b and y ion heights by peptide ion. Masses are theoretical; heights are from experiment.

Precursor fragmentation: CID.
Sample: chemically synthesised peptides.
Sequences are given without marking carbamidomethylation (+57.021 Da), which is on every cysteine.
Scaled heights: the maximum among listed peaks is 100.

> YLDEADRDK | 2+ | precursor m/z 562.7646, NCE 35
262.140 2 y2 / 277.155 19 b2 / 302.656 2 y5++ / 367.177 5 y6++ / 392.182 21 b3 / 418.241 39 y3 / 424.691 45 y7++ / 481.233 19 y8++
521.224 7 b4 / 533.268 17 y4 / 592.261 2 b5 / 604.305 27 y5 / 707.288 18 b6 / 733.348 37 y6 / 848.374 100 y7 / 863.389 5 b7
961.458 5 y8 / 978.416 20 b8

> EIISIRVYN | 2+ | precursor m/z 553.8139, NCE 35
243.134 23 b2 / 296.124 29 y2 / 332.692 3 y5++ / 356.218 13 b3 / 376.208 9 y6++ / 395.193 12 y3 / 406.255 1 b7++ / 432.751 51 y7++
443.250 8 b4 / 487.787 11 b8++ / 489.293 22 y8++ / 664.378 35 y5 / 712.435 9 b6 / 751.410 100 y6 / 811.504 17 b7 / 864.494 63 y7
974.567 28 b8 / 977.578 2 y8

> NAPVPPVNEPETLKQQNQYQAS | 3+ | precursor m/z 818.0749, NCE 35
283.140 2 b3 / 305.146 2 y3 / 382.208 14 b4 / 468.209 7 y4 / 479.261 1 b5 / 547.765 2 y9++ / 576.314 2 b6 / 596.267 4 y5
604.307 2 y10++ / 654.831 9 y11++ / 675.382 6 b7 / 710.310 10 y6 / 719.352 6 y12++ / 743.899 3 b14++ / 767.878 11 y13++ / 789.425 73 b8
807.928 2 b15++ / 832.400 1 y14++ / 838.369 2 y7 / 871.957 23 b16++ / 889.421 3 y15++ / 918.468 7 b9 / 928.979 11 b17++ / 938.955 2 y16++
966.428 7 y8 / 987.482 4 y17++ / 993.008 34 b18++ / 1036.008 100 y18++ / 1074.540 11 b19++ / 1085.542 2 y19++ / 1094.522 6 y9 / 1134.069 36 y20++
1138.569 48 b20++ / 1144.563 2 b11 / 1169.587 1 y21++ / 1174.088 6 b21++ / 1245.611 1 b12 / 1358.695 3 b13

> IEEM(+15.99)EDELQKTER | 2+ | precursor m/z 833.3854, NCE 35
405.209 40 y3 / 533.304 50 y4 / 648.255 50 b5 / 661.363 50 y5 / 712.322 100 y11++ / 763.281 20 b6 / 774.447 40 y6 / 776.843 30 y12++
903.489 80 y7 / 1005.408 10 b8 / 1018.516 60 y8 / 1147.559 40 y9